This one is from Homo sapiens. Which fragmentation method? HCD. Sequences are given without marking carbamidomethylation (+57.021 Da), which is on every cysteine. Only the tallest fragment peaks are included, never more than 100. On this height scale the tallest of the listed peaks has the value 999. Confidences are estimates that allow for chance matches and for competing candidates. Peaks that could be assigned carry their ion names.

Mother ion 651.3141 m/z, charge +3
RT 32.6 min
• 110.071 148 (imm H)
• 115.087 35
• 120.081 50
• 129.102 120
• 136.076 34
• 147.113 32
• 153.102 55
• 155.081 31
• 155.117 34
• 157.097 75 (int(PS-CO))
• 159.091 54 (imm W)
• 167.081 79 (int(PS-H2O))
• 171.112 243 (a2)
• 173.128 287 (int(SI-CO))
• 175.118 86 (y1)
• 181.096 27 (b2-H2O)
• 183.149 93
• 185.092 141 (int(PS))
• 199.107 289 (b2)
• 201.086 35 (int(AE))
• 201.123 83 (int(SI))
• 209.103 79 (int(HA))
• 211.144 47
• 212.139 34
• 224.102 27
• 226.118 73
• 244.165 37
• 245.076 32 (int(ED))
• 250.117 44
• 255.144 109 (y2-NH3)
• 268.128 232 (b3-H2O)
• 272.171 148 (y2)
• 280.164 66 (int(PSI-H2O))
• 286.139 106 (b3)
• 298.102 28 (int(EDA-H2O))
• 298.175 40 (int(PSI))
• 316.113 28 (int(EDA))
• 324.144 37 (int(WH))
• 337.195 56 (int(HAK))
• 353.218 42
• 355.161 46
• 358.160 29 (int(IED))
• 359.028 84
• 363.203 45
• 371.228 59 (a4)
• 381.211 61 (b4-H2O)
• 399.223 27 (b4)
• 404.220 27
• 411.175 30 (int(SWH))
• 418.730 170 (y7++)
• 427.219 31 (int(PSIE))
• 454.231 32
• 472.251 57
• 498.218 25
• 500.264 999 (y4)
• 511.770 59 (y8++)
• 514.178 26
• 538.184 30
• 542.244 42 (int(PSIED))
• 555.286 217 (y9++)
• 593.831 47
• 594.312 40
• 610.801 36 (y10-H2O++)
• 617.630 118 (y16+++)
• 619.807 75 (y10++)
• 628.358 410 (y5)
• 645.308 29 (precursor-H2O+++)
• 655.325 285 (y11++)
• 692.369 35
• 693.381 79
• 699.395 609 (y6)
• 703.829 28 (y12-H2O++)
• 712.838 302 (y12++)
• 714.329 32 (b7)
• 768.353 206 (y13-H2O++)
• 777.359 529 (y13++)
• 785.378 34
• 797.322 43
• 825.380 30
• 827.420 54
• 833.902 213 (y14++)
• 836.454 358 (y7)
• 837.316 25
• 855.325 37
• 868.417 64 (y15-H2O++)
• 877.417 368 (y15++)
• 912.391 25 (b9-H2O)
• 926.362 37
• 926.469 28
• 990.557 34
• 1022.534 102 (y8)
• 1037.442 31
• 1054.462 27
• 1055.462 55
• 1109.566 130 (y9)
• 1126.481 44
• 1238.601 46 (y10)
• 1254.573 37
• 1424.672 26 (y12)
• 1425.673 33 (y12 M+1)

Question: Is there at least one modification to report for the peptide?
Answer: No modification to report.

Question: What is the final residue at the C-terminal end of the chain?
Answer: Arginine, symbol R.

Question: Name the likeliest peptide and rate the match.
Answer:
- TPSIEDAESWHAKPMPR (99%)